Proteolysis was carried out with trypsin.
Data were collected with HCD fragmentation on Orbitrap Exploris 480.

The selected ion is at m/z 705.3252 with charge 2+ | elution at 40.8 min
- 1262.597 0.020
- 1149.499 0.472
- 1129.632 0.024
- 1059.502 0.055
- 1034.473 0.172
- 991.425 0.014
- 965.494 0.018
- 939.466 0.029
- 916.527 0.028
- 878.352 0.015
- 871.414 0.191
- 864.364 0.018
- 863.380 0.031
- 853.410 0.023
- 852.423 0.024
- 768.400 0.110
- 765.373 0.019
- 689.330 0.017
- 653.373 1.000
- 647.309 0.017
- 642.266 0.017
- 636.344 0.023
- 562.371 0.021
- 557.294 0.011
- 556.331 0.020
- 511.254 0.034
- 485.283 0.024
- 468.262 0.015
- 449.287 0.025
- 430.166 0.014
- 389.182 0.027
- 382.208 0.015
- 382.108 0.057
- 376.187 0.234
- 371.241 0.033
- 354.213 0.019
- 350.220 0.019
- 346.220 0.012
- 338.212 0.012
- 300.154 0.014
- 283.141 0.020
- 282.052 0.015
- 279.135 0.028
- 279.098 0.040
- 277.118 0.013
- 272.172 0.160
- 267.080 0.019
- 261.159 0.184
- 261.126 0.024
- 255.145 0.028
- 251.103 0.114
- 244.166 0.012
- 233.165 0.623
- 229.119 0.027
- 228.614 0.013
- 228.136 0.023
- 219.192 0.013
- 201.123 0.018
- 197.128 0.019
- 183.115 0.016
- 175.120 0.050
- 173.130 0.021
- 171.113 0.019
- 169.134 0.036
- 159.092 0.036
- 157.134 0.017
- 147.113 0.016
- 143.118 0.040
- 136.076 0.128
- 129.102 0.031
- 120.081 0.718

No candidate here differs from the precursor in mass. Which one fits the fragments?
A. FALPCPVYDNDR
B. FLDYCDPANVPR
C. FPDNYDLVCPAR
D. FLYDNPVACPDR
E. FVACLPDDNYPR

Answer: B
Number of matched b and y ions: 2 for A, 13 for B, 2 for C, 5 for D and 3 for E.

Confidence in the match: 0.90
Peak identities:
* 120.08 = immonium F
* 136.08 = immonium Y
* 169.13 = internal-VP-CO
* 175.12 = y1
* 197.13 = internal-VP
* 201.12 = internal-LD-CO
* 229.12 = internal-LD
* 233.17 = a2
* 251.10 = internal-DY-CO
* 255.15 = y2-NH3
* 261.16 = b2
* 267.08 = internal-YC
* 272.17 = y2
* 279.10 = internal-DY
* 283.14 = internal-PAN
* 354.21 = y3-NH3
* 371.24 = y3
* 376.19 = b3
* 382.11 = internal-DYC
* 382.21 = internal-PANV
* 468.26 = y4-NH3
* 485.28 = y4
* 636.34 = y6-NH3
* 642.27 = b5
* 653.37 = y6
* 768.40 = y7
* 871.41 = y8
* 1034.47 = y9
* 1149.50 = y10
* 1262.60 = y11